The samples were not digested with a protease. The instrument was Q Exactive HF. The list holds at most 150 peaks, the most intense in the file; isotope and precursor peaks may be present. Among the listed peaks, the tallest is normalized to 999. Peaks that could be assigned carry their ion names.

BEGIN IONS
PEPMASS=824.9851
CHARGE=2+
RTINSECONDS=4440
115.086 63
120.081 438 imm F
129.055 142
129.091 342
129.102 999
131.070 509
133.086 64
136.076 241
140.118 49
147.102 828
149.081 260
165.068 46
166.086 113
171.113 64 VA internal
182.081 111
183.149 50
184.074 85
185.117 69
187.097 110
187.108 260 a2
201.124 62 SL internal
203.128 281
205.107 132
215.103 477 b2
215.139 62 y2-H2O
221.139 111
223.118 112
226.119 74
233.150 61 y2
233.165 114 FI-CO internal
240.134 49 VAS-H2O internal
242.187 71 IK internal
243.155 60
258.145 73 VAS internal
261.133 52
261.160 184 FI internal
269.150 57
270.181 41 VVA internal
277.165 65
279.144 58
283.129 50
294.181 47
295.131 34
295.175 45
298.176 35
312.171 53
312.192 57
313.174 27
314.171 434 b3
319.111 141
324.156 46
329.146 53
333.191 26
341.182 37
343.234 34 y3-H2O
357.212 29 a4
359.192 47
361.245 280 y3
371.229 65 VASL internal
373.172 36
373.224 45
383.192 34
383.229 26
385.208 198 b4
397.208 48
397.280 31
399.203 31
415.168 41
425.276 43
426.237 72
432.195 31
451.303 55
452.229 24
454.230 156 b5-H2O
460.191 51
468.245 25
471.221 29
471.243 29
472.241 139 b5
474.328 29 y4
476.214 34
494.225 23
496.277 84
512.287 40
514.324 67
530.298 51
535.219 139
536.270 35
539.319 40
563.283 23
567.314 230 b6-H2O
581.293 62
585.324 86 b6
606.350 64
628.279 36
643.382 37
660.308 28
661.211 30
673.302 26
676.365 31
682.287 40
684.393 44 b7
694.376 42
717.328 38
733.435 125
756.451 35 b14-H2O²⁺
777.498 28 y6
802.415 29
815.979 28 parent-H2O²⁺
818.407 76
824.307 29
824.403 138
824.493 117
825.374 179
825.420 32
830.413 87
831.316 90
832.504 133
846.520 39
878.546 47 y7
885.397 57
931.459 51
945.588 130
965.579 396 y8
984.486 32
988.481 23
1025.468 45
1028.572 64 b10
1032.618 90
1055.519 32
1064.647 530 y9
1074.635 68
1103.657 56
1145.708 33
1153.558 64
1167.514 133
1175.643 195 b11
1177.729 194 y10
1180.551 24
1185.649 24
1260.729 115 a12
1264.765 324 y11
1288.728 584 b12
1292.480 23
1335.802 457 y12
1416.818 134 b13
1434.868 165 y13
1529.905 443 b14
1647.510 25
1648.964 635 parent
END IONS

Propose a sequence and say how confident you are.
DVVASLVSTRFIKLT (99%)

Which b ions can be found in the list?
b2, b3, b4, b5, b6, b7, b10, b11, b12, b13 and b14.

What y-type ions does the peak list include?
y2, y3, y4, y6, y7, y8, y9, y10, y11, y12 and y13.

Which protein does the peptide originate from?
Neogenin (NEO1, Q92859, Homo sapiens), residues 444 to 458.